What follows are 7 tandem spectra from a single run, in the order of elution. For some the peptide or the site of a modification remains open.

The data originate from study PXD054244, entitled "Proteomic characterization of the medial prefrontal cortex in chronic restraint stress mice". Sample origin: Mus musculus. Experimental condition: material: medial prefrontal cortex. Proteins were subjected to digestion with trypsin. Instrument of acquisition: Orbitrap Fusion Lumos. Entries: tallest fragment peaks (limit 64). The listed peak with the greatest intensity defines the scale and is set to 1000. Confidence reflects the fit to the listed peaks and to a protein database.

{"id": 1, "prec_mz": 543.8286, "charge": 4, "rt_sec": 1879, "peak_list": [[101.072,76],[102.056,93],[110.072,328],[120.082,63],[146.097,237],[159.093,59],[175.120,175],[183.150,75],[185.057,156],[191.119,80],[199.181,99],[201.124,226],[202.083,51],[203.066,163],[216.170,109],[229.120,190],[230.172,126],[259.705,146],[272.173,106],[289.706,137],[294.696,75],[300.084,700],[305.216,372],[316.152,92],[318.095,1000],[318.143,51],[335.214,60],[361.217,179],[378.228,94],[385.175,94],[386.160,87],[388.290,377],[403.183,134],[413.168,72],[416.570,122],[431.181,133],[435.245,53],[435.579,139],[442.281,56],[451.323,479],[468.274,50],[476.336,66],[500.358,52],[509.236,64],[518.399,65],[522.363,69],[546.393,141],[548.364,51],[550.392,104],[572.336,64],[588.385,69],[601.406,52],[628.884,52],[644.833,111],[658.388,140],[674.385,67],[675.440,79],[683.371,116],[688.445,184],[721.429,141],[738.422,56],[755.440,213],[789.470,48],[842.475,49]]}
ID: no peptide assigned

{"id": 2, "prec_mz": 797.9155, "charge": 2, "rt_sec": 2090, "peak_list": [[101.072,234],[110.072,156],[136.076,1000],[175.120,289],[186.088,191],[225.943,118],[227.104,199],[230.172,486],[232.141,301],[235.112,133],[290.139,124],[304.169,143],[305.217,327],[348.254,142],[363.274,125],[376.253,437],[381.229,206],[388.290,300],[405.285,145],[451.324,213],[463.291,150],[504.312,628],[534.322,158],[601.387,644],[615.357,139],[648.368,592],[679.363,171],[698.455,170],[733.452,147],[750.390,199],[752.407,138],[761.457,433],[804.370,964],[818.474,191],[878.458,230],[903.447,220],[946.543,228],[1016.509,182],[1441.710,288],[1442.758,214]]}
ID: no reliable match

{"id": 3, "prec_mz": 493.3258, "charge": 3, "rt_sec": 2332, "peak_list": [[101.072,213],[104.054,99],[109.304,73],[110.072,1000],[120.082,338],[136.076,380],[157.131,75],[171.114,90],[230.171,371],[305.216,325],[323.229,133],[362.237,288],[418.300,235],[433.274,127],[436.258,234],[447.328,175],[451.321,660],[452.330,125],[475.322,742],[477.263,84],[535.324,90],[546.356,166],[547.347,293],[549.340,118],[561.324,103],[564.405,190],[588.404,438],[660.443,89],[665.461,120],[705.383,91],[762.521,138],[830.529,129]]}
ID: [TMTpro]-GILQPTLK[TMTpro] (confidence 90%)
Mass error: +2.1 ppm | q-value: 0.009 | Organism: Mus musculus | Residues whose order the peaks leave open: Q4-T6
Explained peaks: immonium Q 101.072; cleaved tag 305.216; b1 362.237; a2 447.328; y1 451.321; b2 475.322; y2 564.405; b3 588.404

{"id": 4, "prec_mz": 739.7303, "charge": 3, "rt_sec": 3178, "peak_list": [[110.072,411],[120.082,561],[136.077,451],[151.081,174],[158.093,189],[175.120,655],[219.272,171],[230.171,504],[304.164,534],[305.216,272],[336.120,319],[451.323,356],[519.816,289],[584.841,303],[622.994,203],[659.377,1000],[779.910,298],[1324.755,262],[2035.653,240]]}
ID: [TMTpro]-K[TMTpro]WDEFEDLLEER (confidence 85%); alternatively other (confidence 15%)
Mass error: +3.6 ppm | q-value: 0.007 | Organism: Mus musculus | Residues whose order the peaks leave open: K1-D3, E4-D7, L8-E10
Explained peaks: immonium F 120.082; y1-NH3 158.093; y1 175.120; y2 304.164; cleaved tag 305.216; b3^2 519.816; y5 659.377; b7^2 779.910

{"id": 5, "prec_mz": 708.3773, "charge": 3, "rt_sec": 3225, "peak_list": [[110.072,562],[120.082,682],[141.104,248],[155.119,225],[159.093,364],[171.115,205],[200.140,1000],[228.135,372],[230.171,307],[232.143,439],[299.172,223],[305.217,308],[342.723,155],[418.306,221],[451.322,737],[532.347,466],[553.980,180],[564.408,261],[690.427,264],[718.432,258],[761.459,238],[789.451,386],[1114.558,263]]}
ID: unidentified

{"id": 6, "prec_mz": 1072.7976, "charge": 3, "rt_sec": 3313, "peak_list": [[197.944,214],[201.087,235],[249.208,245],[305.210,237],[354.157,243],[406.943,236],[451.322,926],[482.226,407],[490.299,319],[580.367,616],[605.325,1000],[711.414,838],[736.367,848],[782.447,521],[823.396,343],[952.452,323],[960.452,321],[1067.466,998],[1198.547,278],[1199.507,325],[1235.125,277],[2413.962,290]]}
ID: unassigned

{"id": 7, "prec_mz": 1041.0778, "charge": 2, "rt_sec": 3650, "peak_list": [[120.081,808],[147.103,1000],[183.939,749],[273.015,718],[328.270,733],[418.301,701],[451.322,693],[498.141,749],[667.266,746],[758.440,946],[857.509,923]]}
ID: no confident match